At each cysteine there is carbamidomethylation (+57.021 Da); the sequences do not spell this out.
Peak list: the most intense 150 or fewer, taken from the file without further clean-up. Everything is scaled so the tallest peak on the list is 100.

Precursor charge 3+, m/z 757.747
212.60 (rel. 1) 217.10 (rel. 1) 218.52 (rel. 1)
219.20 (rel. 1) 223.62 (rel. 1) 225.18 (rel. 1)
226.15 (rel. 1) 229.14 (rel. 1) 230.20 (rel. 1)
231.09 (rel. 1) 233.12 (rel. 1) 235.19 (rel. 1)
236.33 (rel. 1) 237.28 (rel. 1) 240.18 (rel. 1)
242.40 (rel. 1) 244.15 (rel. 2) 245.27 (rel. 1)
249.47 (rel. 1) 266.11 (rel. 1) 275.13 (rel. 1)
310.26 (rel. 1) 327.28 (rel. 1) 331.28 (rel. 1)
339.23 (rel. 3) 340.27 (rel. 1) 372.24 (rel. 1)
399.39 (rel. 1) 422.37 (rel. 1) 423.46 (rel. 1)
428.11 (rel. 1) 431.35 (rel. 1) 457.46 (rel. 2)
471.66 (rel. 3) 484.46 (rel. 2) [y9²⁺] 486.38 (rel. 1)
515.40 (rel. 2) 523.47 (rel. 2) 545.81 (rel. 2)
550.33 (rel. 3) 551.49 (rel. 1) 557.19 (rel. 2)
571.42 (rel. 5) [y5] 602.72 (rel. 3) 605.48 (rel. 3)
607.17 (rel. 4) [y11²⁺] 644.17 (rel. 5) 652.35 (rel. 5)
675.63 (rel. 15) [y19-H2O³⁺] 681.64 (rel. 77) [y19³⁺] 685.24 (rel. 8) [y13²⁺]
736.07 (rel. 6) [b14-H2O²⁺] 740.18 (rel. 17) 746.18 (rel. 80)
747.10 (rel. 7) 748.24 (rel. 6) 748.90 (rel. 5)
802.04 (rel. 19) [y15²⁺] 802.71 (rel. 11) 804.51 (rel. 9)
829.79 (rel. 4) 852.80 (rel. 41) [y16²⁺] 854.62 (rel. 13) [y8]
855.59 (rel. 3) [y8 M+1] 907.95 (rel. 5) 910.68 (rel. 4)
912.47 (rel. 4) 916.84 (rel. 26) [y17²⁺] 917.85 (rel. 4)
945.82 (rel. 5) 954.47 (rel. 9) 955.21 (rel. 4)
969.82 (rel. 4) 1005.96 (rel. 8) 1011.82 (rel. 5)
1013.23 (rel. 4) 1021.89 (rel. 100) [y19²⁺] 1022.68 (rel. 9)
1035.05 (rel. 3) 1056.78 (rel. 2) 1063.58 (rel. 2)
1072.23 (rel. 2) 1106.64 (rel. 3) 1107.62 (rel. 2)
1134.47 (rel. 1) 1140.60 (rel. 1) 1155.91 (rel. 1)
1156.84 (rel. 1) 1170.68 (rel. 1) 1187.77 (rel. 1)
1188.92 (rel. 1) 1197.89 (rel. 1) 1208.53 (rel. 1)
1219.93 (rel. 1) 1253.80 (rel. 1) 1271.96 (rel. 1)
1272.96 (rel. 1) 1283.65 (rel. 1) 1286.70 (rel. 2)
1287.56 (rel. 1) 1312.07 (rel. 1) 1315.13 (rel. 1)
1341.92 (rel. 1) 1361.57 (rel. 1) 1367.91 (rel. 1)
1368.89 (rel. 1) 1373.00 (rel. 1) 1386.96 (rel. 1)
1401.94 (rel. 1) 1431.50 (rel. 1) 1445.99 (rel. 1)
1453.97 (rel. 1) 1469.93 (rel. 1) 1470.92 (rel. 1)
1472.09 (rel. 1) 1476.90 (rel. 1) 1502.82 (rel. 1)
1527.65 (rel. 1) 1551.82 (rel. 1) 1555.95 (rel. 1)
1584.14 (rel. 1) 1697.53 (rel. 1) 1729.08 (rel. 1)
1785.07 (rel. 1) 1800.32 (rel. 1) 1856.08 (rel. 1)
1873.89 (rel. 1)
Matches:
  QTPLQTSFGVNMIALVNGRPK (prob. 99%)
Calculated monoisotopic mass: 2270.2205 Da
Cleavages seen: 9 of 20
Observed mass: 2270.219 Da

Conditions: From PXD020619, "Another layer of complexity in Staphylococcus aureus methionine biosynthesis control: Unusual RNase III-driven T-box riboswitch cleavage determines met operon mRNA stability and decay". Sampled organism(s): Staphylococcus aureus subsp. aureus str. Newman. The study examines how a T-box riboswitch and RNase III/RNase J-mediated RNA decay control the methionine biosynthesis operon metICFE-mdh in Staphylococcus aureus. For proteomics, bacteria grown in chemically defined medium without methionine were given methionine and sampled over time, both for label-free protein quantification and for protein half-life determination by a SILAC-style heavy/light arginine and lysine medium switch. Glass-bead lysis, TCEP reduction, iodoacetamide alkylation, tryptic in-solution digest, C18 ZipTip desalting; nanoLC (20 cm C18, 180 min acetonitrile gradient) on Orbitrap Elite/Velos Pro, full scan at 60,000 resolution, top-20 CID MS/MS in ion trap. Conditions of this sample: strain: Newman; material: cells; medium: chemically defined medium without methionine; treatment: methionine addition after methionine deprivation; dose: 10 mM methionine. Cleaved with trypsin. Expect fragment mass errors of up to 0.5 m/z.